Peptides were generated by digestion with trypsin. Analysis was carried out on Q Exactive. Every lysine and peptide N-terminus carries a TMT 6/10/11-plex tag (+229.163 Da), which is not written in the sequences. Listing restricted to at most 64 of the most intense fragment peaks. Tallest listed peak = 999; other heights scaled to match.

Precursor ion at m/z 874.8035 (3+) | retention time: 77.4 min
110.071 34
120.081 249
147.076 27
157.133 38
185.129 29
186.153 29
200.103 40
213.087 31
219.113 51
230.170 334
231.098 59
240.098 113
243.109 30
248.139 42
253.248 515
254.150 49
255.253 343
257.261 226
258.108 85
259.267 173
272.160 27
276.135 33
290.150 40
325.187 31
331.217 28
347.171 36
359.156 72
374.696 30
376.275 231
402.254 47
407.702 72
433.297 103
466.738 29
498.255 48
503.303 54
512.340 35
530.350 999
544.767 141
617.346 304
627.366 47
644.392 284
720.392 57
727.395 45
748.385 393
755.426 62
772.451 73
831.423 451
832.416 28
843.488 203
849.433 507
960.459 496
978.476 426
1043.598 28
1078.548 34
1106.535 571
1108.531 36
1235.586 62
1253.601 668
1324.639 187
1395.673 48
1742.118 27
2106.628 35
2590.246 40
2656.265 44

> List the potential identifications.
TATNMTEQFAALASIAQNPGK (confidence 0.99)

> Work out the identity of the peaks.
376.28 = y1; 433.30 = y2; 530.35 = y3; 644.39 = y4; 772.45 = y5; 843.49 = y6; 1043.60 = y8; 331.22 = b1; 402.25 = b2; 503.30 = b3; 617.35 = b4; 748.39 = b5; 849.43 = b6; 978.48 = b7; 1106.54 = b8; 1253.60 = b9; 1324.64 = b10; 1395.67 = b11; 512.34 = y3-H2O; 627.37 = y4-NH3; 755.43 = y5-NH3; 831.42 = b6-H2O; 960.46 = b7-H2O; 1235.59 = b9-H2O; 720.39 = a5; 157.13 = int AL-CO; 185.13 = int AL; 200.10 = int AQ; 213.09 = int TE-H2O; 219.11 = int FA; 231.10 = int TE; 240.10 = int EQ-H2O; 243.11 = int QN; 248.14 = int QF-CO; 254.15 = int LAS-H2O; 258.11 = int EQ; 272.16 = int LAS; 276.14 = int QF; 290.15 = int FAA; 347.17 = int QFA; 359.16 = int TEQ; 120.08 = imm F; 230.17 = cleaved tag

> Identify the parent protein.
Puromycin-sensitive aminopeptidase (KIW84_070865, A0A9D4ZV57, Pisum sativum), residues 817 to 837.